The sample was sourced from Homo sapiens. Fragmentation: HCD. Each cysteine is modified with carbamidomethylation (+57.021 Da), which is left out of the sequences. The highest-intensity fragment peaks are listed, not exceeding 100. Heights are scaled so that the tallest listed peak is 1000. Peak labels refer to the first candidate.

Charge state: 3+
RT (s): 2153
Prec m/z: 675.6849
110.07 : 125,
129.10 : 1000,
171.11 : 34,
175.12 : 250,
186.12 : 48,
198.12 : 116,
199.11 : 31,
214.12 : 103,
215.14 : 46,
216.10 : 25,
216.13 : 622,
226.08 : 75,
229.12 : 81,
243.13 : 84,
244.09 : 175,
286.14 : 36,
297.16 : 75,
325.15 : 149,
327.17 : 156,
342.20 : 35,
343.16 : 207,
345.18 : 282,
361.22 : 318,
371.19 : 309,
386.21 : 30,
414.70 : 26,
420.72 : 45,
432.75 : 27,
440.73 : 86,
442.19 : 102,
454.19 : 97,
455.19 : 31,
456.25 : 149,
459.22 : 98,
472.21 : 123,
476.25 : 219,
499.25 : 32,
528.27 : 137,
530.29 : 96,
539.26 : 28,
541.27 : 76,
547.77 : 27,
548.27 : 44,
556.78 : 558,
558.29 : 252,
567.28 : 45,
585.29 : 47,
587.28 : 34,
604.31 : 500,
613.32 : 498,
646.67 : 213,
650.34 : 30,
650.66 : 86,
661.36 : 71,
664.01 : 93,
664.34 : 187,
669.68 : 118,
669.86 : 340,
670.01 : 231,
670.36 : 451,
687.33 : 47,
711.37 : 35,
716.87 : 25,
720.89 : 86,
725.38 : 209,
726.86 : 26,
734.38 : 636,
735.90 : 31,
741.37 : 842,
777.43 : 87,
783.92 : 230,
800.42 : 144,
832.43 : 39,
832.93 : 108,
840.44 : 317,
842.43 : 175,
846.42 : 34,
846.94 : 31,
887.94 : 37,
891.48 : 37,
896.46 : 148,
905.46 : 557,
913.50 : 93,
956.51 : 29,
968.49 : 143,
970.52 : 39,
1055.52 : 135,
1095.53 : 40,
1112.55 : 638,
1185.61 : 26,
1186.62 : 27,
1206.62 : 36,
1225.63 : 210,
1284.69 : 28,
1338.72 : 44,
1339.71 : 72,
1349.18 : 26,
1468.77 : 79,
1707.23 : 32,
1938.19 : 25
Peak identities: 175.12 (y1 +R), 361.22 (y3 +SV), 476.25 (y4 +D), 604.31 (y5 +Q), 741.37 (y6 +H), 371.19 (y6++), 840.44 (y7 +V), 420.72 (y7++), 968.49 (y8 +Q), 1055.52 (y9 +S), 528.27 (y9++), 1112.55 (y10 +G), 556.78 (y10++), 1225.63 (y11 +L), 613.32 (y11++), 1338.72 (y12 +L), 669.86 (y12++), 734.38 (y13++ +E), 783.92 (y14++ +V), 905.46 (y16++ +EN), 646.67 (y17+++ +K), 216.13 (b2 +SK), 345.18 (b3 +E), 459.22 (b4 +N), 558.29 (b5 +V), 687.33 (b6 +E), 800.42 (b7 +L), 913.50 (b8 +L), 970.52 (b9 +G), 1185.61 (b11 +SQ), 1284.69 (b12 +V), 711.37 (b13++ +H), 587.28 (y5-NH3), 1095.53 (y10-NH3), 547.77 (y10-H2O++), 548.27 (y10-NH3++), 725.38 (y13-H2O++), 832.43 (y15-NH3++), 198.12 (b2-H2O), 199.11 (b2-NH3), 327.17 (b3-H2O), 442.19 (b4-NH3), 541.27 (b5-NH3), 530.29 (a5), 669.68 (precursor-H2O+++), 670.01 (precursor-NH3+++), 171.11 (int. LG), 186.12 (int. NV-CO), 214.12 (int. NV), 215.14 (int. EL-CO), 216.10 (int. SQ), 226.08 (int. EN-H2O), 229.12 (int. VE), 243.13 (int. EL), 244.09 (int. EN), 325.15 (int. ENV-H2O), 342.20 (int. VEL), 343.16 (int. ENV), 386.21 (int. LGSQ), 456.25 (int. NVEL), 472.21 (int. ENVE), 110.07 (Imm-H), 1186.62 (b11 isotope)
Suggested sequence: SKENVELLGSQVHQDSVR
Conf.: 0.99
PTMs: none
Molecular formula: C84H141N27O31
Monoisotopic mass: 2024.0287 Da
Precursor error: +2.1 ppm
Share of listed intensity explained: 77%
From protein: Transmembrane protein 44 (TMEM44, Q2T9K0)
Location: 450-467
Taxon: Homo sapiens
Order not fixed by the main ion series: S16-V17